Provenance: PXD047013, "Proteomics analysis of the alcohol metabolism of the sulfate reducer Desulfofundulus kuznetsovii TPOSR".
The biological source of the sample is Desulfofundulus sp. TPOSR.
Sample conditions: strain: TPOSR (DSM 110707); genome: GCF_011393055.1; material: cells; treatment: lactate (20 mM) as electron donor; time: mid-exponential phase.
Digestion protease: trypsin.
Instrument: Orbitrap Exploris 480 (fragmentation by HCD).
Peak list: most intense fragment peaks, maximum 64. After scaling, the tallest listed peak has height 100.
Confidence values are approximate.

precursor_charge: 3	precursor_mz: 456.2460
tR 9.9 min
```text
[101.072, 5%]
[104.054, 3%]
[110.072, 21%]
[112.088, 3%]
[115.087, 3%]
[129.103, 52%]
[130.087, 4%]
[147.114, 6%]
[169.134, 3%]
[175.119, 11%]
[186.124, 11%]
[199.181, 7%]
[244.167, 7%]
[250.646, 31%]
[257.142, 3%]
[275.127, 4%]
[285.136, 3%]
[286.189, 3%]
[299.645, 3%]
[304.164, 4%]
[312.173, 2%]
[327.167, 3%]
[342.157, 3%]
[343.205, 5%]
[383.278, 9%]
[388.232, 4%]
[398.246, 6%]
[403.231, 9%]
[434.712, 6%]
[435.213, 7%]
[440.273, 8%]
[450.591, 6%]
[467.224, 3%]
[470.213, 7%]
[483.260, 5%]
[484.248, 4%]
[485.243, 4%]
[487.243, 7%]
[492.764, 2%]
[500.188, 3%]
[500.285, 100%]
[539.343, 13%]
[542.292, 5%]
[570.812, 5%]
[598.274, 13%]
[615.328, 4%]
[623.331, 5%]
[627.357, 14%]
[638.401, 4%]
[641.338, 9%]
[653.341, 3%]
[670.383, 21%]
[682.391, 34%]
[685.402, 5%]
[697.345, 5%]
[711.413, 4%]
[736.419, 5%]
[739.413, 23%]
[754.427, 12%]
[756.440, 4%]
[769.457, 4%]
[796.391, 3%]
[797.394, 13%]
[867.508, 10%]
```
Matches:
  HFGQQVMVHRK, probability 99%
Elemental formula: C60H95N21O14S
Backbone bonds with an ion: 9 of 10
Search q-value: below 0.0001
Protein: 3'-phosphate/5'-hydroxy nucleic acid ligase (SAMN02745219_00991, A0A1M6DNX5)
Protein positions: 263-273
Precursor neutral mass: 1365.716 Da
Order taken from the database: H9-R10
Fragment assignments: y1 (147.114), y3 (440.273), y4 (539.343), y5 (670.383), y6 (769.457), y10++ (615.328), b2 (285.136), b3 (342.157), b4 (470.213), b5 (598.274), b5++ (299.645), b6 (697.345), y1-H2O (129.103), y1-NH3 (130.087), y2-NH3 (286.189), a2 (257.142), immonium Q (101.072), immonium M (104.054), immonium H (110.072), immonium R-NH3 (112.088)
Apparently also in the isolation window: ILRPSDGKPVER/3 at m/z 456.27, with y1 (175.119), y2 (304.164), b3 (383.278), y3 (403.231), y4 (500.285), b6 (682.391), y6 (685.402), b7 (739.413), b8 (867.508)